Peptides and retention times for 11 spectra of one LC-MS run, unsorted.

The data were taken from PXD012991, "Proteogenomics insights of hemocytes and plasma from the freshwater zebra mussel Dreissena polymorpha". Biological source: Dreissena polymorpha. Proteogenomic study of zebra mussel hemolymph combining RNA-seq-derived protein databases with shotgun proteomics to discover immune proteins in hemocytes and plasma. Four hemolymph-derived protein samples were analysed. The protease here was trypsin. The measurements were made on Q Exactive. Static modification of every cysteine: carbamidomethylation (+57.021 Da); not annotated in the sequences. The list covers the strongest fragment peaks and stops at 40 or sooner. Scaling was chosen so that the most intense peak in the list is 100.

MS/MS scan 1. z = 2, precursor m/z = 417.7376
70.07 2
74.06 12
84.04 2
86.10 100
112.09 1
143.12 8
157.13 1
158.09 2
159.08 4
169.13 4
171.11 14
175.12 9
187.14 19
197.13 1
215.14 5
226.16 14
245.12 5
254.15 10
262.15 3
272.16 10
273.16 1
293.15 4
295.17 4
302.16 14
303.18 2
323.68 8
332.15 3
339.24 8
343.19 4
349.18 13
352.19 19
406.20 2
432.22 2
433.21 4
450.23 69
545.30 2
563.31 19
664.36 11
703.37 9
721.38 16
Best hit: LGTLTSSR (0.99)
Ions assigned: T immonium (74.06); L/I immonium (86.10); R-NH3 immonium (112.09); a2 (143.12); y1-NH3 (158.09); int. GT (159.08); b2 (171.11); y1 (175.12); int. TL-CO (187.14); int. TL-H2O (197.13); int. TL (215.14); y2-NH3 (245.12); b3-H2O (254.15); y2 (262.15); b3 (272.16); y5-H2O 2+ (273.16); y6-H2O 2+ (323.68); y3-NH3 (332.15); y3 (349.18); y7-H2O 2+ (352.19); y4-H2O (432.22); y4-NH3 (433.21); y4 (450.23); y5-H2O (545.30); y5 (563.31); y6 (664.36); y7-H2O (703.37); y7 (721.38)
Recorded at 24.6 min

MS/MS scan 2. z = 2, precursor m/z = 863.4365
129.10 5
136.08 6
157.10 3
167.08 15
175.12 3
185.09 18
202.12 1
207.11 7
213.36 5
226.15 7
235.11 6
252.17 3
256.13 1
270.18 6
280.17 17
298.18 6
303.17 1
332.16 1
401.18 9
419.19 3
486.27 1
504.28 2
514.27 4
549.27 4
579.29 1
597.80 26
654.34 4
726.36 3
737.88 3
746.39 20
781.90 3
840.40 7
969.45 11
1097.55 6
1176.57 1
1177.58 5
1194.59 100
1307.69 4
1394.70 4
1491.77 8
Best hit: YAPSIPKENFTAMTR (0.99)
Ions assigned: Y immonium (136.08); int. PS-CO (157.10); int. PS-H2O (167.08); y1 (175.12); int. PS (185.09); a2 (207.11); int. PK (226.15); b2 (235.11); int. APS (256.13); int. PSI-H2O (280.17); int. PSI (298.18); b3 (332.16); b4-H2O (401.18); b4 (419.19); b5-H2O (514.27); y9 2+ (549.27); y5 (579.29); y10 2+ (597.80); y11 2+ (654.34); y6 (726.36); y13-NH3 2+ (737.88); y13 2+ (746.39); y14 2+ (781.90); y7 (840.40); y8 (969.45); y9 (1097.55); y10-H2O (1176.57); y10-NH3 (1177.58); y10 (1194.59); y11 (1307.69); y12 (1394.70); y13 (1491.77)
Recorded at 51.7 min

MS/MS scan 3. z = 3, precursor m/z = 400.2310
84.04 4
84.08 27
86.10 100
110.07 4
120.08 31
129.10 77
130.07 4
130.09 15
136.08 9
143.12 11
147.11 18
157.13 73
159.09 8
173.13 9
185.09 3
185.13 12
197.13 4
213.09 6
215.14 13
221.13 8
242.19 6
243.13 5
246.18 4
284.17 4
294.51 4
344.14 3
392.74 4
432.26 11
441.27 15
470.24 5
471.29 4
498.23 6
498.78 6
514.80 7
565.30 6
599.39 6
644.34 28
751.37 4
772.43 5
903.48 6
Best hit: AIELKPDWVK (0.99)
Ions assigned: E-H2O immonium (84.04); K-NH3 immonium (84.08); L/I immonium (86.10); y1-H2O (129.10); y1-NH3 (130.09); y1 (147.11); a2 (157.13); W immonium (159.09); int. PD-CO (185.09); b2 (185.13); int. PD (213.09); int. IE-CO (215.14); int. LK (242.19); int. IE (243.13); y2 (246.18); y3 (432.26); int. PDWV (498.23); y8-H2O 2+ (498.78); y5 (644.34); y6 (772.43)
Recorded at 52.9 min

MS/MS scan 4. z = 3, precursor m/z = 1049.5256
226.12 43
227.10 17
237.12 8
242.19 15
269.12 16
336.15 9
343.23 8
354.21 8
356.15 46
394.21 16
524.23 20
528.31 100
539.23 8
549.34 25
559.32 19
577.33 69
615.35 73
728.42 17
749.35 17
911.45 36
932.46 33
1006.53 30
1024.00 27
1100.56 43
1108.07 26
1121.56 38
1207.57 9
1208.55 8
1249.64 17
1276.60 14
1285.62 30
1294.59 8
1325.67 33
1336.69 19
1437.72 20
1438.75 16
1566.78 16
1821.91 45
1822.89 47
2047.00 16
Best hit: KLTYAPEEPAPQPSAETSKDFMISPGNIK (0.99)
Ions assigned: int. PQ (226.12); int. PE (227.10); b2 (242.19); int. PGN (269.12); int. TYA (336.15); b3 (343.23); int. PEE (356.15); int. PAPQ (394.21); int. PEEPA (524.23); y5 (528.31); a5 (549.34); b5-H2O (559.32); b5 (577.33); y6 (615.35); y7 (728.42); y17 2+ (911.45); b8 (932.46); y9 (1006.53); y19 2+ (1024.00); b10 (1100.56); y21 2+ (1108.07); y10 (1121.56); y11 (1249.64); y24-H2O 2+ (1276.60); y24 2+ (1285.62); b12 (1325.67); y12 (1336.69); y13 (1437.72); y14 (1566.78); y17 (1821.91); y19 (2047.00)
Recorded at 57.6 min

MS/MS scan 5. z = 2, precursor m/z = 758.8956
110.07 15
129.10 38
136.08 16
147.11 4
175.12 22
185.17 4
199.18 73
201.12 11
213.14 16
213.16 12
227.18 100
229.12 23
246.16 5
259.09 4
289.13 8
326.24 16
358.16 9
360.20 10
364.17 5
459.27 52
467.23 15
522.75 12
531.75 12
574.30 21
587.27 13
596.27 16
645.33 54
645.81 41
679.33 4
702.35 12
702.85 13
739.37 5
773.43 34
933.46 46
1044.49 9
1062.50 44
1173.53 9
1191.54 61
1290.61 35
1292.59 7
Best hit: LLVEECKADVNAR (0.99)
Ions assigned: y1 (175.12); int. LV-CO (185.17); a2 (199.18); int. VE-CO (201.12); int. LV (213.16); b2 (227.18); int. VE (229.12); y2 (246.16); int. EE (259.09); int. CK (289.13); b3 (326.24); int. VEE (358.16); y3 (360.20); y4 (459.27); y8 2+ (467.23); y9-H2O 2+ (522.75); y9 2+ (531.75); y5 (574.30); y10-H2O 2+ (587.27); y10 2+ (596.27); y6 (645.33); y11 2+ (645.81); y12 2+ (702.35); y12 2+ M+1 (702.85); y7 (773.43); y8 (933.46); y9-H2O (1044.49); y9 (1062.50); y10-H2O (1173.53); y10 (1191.54); y11 (1290.61)
Recorded at 34.0 min

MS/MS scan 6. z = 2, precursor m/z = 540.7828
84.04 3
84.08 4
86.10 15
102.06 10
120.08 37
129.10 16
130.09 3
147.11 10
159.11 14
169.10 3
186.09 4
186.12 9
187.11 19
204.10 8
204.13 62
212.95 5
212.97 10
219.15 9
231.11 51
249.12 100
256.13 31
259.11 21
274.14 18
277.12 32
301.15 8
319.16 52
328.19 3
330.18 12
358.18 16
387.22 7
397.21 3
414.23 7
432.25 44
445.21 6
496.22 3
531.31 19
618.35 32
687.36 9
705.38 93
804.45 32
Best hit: EFVSSVLDGK (0.99)
Ions assigned: E-H2O immonium (84.04); K-NH3 immonium (84.08); L/I immonium (86.10); a1 (102.06); F immonium (120.08); y1-H2O (129.10); y1-NH3 (130.09); y1 (147.11); y2-H2O (186.12); y2-NH3 (187.11); y2 (204.13); a2 (249.12); int. VSS-H2O (256.13); b2-H2O (259.11); int. VSS (274.14); b2 (277.12); y3-H2O (301.15); y3 (319.16); int. VLD (328.19); b3-H2O (358.18); int. SSVL (387.22); y4-H2O (414.23); y4 (432.25); b4-H2O (445.21); y5 (531.31); y6 (618.35); y7-H2O (687.36); y7 (705.38); y8 (804.45)
Recorded at 56.4 min

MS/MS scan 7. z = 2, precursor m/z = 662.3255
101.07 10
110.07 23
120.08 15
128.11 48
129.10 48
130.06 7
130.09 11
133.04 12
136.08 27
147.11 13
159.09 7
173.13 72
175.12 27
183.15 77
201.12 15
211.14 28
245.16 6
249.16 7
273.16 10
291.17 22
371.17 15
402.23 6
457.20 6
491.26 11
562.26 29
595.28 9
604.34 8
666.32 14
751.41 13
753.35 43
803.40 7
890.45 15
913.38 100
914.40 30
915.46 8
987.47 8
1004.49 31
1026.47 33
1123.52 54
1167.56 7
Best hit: TVPLCSAQYER (0.90)
Ions assigned: Q immonium (101.07); C(cam) immonium (133.04); Y immonium (136.08); a2 (173.13); y1 (175.12); int. PL-CO (183.15); b2 (201.12); int. PL (211.14); int. PLC (371.17); y9 2+ (562.26); y4 (595.28); y5 (666.32); y6 (753.35); y7 (913.38); y8 (1026.47); y9 (1123.52)
Recorded at 38.5 min

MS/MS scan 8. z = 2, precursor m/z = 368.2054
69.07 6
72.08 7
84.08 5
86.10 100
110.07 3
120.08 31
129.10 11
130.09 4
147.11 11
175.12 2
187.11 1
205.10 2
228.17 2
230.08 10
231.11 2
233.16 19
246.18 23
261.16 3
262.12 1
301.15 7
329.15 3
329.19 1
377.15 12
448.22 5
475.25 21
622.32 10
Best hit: IFGGDVK (0.95)
Ions assigned: V immonium (72.08); K-NH3 immonium (84.08); L/I immonium (86.10); F immonium (120.08); y1-H2O (129.10); y1-NH3 (130.09); y1 (147.11); int. FG (205.10); y2-H2O (228.17); int. GGD (230.08); a2 (233.16); y2 (246.18); b2 (261.16); int. FGG (262.12); int. GGDV (329.15); int. FGGD (377.15); y5 (475.25); y6 (622.32)
Recorded at 31.6 min

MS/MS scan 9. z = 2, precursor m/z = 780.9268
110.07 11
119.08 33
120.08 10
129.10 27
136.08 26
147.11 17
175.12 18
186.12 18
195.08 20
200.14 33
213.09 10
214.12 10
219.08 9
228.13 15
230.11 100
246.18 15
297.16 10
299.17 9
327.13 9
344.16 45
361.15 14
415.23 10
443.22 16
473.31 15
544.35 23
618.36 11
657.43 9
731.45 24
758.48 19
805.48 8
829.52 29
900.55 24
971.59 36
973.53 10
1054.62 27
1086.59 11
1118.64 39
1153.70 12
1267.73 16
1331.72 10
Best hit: TQNVM(+15.99)AAATIANIVK (0.99)
Ions assigned: y1-H2O (129.10); y1 (147.11); int. NV-CO (186.12); int. NI-CO (200.14); b2-NH3 (213.09); int. NV (214.12); int. M(+15.99)A (219.08); int. NI (228.13); b2 (230.11); y2 (246.18); int. IAN (299.17); b3-NH3 (327.13); b3 (344.16); int. NVM(+15.99) (361.15); a4 (415.23); b4 (443.22); y4 (473.31); y5 (544.35); y6 (657.43); y7 (758.48); y8 (829.52); y9 (900.55); y10 (971.59); y11-CH4SO (1054.62); y11 (1118.64); y12-CH4SO (1153.70); y13 (1331.72)
Recorded at 60.7 min

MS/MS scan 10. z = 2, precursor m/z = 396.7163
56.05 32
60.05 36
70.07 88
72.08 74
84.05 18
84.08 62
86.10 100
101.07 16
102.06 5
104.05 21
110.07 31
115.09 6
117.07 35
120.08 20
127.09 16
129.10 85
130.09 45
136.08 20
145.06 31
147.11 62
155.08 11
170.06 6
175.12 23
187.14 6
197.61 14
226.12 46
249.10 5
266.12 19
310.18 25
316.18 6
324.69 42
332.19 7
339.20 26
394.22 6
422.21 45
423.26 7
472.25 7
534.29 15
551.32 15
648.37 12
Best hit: SGPQIYK (0.99)
Ions assigned: a1 (60.05); P immonium (70.07); Q-NH3 immonium (84.05); K-NH3 immonium (84.08); L/I immonium (86.10); Q immonium (101.07); a2 (117.07); int. GP-CO (127.09); y1-H2O (129.10); y1-NH3 (130.09); Y immonium (136.08); b2 (145.06); y1 (147.11); int. GP (155.08); int. PQ (226.12); y2 (310.18); y5-NH3 2+ (316.18); y5 2+ (324.69); int. PQI (339.20); y3 (423.26); y4-NH3 (534.29); y4 (551.32); y5 (648.37)
Recorded at 23.9 min

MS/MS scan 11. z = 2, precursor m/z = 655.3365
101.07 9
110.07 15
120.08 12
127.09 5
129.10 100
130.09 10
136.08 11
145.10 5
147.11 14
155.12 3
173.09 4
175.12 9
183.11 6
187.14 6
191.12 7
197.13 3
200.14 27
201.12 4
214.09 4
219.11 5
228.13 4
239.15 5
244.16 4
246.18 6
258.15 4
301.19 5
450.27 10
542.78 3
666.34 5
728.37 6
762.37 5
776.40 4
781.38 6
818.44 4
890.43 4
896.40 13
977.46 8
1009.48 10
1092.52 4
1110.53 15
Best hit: AKTIDDTDGFVK (0.99)
Ions assigned: F immonium (120.08); y1-H2O (129.10); y1-NH3 (130.09); y1 (147.11); b2-NH3 (183.11); b2 (200.14); y2 (246.18); b3 (301.19); y4 (450.27); y6 (666.34); y7 (781.38); y8 (896.40); y9 (1009.48); y10-H2O (1092.52); y10 (1110.53)
Recorded at 33.8 min